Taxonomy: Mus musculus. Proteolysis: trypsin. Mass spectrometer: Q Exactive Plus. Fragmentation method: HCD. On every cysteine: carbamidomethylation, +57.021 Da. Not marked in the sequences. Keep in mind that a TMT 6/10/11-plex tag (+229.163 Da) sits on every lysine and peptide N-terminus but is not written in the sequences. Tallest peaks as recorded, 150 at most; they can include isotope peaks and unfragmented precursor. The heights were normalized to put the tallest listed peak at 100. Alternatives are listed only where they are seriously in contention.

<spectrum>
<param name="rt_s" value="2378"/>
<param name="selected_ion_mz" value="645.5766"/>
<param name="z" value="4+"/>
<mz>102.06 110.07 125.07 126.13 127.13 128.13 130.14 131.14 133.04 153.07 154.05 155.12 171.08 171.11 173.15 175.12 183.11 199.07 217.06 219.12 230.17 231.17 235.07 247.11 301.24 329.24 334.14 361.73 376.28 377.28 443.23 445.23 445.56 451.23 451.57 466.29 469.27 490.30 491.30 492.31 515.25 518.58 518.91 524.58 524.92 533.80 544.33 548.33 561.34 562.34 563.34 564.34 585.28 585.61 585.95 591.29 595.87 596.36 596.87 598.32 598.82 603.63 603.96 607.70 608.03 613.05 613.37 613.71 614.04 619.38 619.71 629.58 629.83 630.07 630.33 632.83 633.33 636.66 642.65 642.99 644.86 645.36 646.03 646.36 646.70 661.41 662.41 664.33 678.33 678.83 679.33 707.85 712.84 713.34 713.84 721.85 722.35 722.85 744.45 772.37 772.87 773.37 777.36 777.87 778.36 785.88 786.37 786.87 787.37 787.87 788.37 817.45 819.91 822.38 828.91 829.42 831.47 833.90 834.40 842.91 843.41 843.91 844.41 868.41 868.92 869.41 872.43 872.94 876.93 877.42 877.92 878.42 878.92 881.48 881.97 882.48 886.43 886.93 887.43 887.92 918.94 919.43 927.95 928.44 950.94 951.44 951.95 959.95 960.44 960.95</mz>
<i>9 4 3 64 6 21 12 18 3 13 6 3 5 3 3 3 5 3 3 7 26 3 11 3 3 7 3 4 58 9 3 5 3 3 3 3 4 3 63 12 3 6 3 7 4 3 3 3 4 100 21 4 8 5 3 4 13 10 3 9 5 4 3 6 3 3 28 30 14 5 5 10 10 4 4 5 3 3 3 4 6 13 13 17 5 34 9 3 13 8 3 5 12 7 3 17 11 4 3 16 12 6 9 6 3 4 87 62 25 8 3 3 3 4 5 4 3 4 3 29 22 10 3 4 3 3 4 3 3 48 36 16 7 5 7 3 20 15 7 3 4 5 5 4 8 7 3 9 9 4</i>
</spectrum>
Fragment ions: 102.06 -> imm. E | 110.07 -> imm. H | 126.13 -> tag reporter | 127.13 -> tag reporter | 128.13 -> tag reporter | 130.14 -> tag reporter | 131.14 -> tag reporter | 133.04 -> imm. C(cam) | 171.11 -> internal VA | 217.06 -> internal SM[+15.9949]-H2O | 219.12 -> internal M[+15.9949]V-CO | 230.17 -> cleaved tag | 231.17 -> cleaved tag+i | 235.07 -> internal SM[+15.9949] | 247.11 -> internal M[+15.9949]V | 301.24 -> a1 | 329.24 -> b1 | 334.14 -> internal SM[+15.9949]V | 376.28 -> y1 | 377.28 -> y1+i | 466.29 -> b2 | 469.27 -> b6^2 | 491.30 -> y2 | 492.31 -> y2+i | 524.58 -> b11^3 | 524.92 -> b11^3+i | 533.80 -> b7^2 | 544.33 -> y3-H2O | 562.34 -> y3 | 563.34 -> y3+i | 564.34 -> y3+2i | 591.29 -> b13^3 | 598.32 -> b8^2 | 598.82 -> b8^2+i | 629.58 -> precursor-CH4SO^4 | 629.83 -> precursor-CH4SO^4+i | 630.07 -> precursor-CH4SO^4+2i | 630.33 -> precursor-CH4SO^4+3i | 661.41 -> y4 | 662.41 -> y4+i | 678.33 -> b9^2 | 678.83 -> b9^2+i | 679.33 -> b9^2+2i | 712.84 -> b10-H2O^2 | 713.34 -> b10-H2O^2+i | 713.84 -> b10-H2O^2+2i | 721.85 -> b10^2 | 722.35 -> b10^2+i | 722.85 -> b10^2+2i | 744.45 -> y5-CH4SO | 777.36 -> b11-H2O^2 | 777.87 -> b11-H2O^2+i | 778.36 -> b11-H2O^2+2i | 786.37 -> b11^2 | 786.87 -> b11^2+i | 787.37 -> b11^2+2i | 787.87 -> b11^2+3i | 831.47 -> y6-CH4SO | 833.90 -> b12-H2O^2 | 834.40 -> b12-H2O^2+i | 842.91 -> b12^2 | 843.41 -> b12^2+i | 843.91 -> b12^2+2i | 844.41 -> b12^2+3i | 877.42 -> b13-H2O^2 | 877.92 -> b13-H2O^2+i | 878.42 -> b13-H2O^2+2i | 878.92 -> b13-H2O^2+3i | 886.43 -> b13^2 | 886.93 -> b13^2+i | 887.43 -> b13^2+2i | 887.92 -> b13^2+3i | 950.94 -> b14-H2O^2 | 951.44 -> b14-H2O^2+i | 951.95 -> b14-H2O^2+2i | 959.95 -> b14^2 | 960.44 -> b14^2+i | 960.95 -> b14^2+2i
Call: VHTVRDEECSELSM[+15.9949]VADK
Estimated confidence: firm
Modifications: oxidation on M14 | Monoisotopic mass: 2578.2773 Da | Precursor mass error: +0.0 ppm | Share of listed intensity explained: 73% | Bond coverage: 14 of 17 | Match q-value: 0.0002 | Order not shown by the fragments: T3-D6